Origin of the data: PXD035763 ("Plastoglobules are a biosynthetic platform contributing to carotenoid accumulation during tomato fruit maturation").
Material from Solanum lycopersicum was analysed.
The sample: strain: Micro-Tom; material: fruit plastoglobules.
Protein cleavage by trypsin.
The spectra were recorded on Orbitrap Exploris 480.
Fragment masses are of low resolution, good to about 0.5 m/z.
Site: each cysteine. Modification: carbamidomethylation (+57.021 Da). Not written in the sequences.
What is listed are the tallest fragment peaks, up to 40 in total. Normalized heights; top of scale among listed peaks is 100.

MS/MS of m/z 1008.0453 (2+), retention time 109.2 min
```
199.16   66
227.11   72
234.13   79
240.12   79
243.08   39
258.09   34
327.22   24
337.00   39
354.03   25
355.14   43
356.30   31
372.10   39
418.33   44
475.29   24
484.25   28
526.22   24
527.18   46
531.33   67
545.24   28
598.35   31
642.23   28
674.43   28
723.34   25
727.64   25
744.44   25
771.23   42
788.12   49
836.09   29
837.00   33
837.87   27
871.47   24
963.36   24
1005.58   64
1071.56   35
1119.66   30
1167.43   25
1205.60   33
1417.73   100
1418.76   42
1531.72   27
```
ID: IIEQNPDSINFNVIAISK
Conf.: 99%
Also possible: none
PTMs: none
Chemical formula: C90H147N23O29
Mass error: +1.3 ppm
Share of listed intensity explained: 43%
Backbone bonds with an ion: 9 of 17
Organism: Solanum lycopersicum
Order taken from the database: E3-Q4, P6-D7, S8-I9, N10-F11, N12-V13, A15-I16, S17-K18
Peak annotations:
  234.13 y2
  418.33 y4
  531.33 y5
  744.44 y7
  1005.58 y9
  1205.60 y11
  1417.73 y13
  1531.72 y14
  227.11 b2
  484.25 b4
  598.35 b5
  199.16 a2
  1418.76 y13 13C